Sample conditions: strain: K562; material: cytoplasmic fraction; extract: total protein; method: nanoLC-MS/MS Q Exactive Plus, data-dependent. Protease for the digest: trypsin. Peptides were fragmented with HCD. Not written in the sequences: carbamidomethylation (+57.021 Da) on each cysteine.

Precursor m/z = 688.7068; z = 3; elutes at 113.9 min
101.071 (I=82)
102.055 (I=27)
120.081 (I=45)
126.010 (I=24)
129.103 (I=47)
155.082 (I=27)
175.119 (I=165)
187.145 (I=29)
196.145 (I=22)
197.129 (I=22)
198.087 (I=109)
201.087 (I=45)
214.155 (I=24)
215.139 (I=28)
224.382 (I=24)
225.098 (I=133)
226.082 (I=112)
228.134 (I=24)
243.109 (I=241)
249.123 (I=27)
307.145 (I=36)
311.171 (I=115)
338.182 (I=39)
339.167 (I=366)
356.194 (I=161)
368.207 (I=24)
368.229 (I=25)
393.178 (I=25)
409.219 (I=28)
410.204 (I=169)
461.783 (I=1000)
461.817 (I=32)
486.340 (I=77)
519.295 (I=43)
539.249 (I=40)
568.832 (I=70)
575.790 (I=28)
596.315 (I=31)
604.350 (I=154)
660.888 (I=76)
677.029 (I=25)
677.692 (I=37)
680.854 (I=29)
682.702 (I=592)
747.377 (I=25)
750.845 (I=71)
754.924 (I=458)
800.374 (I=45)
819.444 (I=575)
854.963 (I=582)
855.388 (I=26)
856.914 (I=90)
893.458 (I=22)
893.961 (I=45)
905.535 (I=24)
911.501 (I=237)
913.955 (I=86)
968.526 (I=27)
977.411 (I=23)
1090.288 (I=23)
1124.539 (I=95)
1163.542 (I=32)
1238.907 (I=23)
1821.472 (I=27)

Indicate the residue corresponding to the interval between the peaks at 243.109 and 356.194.
That is a gap of 113.085, so it matches leucine or isoleucine (L/I) (residue mass 113.084).

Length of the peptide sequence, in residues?
It contains 19 residues.

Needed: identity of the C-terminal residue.
Arginine (R)

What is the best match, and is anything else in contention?
1. QNLAEMGLAVDPNRAVPLR (prob. 99%)

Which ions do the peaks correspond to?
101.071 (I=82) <a1>
102.055 (I=27) <immonium E>
120.081 (I=45) <?>
126.010 (I=24) <?>
129.103 (I=47) <?>
155.082 (I=27) <?>
175.119 (I=165) <y1>
187.145 (I=29) <?>
196.145 (I=22) <?>
197.129 (I=22) <int. VP>
198.087 (I=109) <?>
201.087 (I=45) <int. AE>
214.155 (I=24) <?>
215.139 (I=28) <?>
224.382 (I=24) <?>
225.098 (I=133) <b2-H2O>
226.082 (I=112) <b2-NH3>
228.134 (I=24) <int. NL>
243.109 (I=241) <b2>
249.123 (I=27) <?>
307.145 (I=36) <?>
311.171 (I=115) <?>
338.182 (I=39) <b3-H2O>
339.167 (I=366) <b3-NH3>
356.194 (I=161) <b3>
368.207 (I=24) <int. PNR>
368.229 (I=25) <y3-NH3>
393.178 (I=25) <?>
409.219 (I=28) <b4-H2O>
410.204 (I=169) <b4-NH3>
461.783 (I=1000) <y8++>
461.817 (I=32) <?>
486.340 (I=77) <?>
519.295 (I=43) <y9++>
539.249 (I=40) <b5-NH3>
568.832 (I=70) <y10++>
575.790 (I=28) <?>
596.315 (I=31) <?>
604.350 (I=154) <y11++>
660.888 (I=76) <y12++>
677.029 (I=25) <?>
677.692 (I=37) <?>
680.854 (I=29) <?>
682.702 (I=592) <precursor-H2O+++>
747.377 (I=25) <?>
750.845 (I=71) <?>
754.924 (I=458) <y14++>
800.374 (I=45) <?>
819.444 (I=575) <y15++>
854.963 (I=582) <y16++>
855.388 (I=26) <?>
856.914 (I=90) <?>
893.458 (I=22) <?>
893.961 (I=45) <?>
905.535 (I=24) <y8-NH3>
911.501 (I=237) <y17++>
913.955 (I=86) <?>
968.526 (I=27) <y18++>
977.411 (I=23) <?>
1090.288 (I=23) <?>
1124.539 (I=95) <b11-H2O>
1163.542 (I=32) <?>
1238.907 (I=23) <?>
1821.472 (I=27) <?>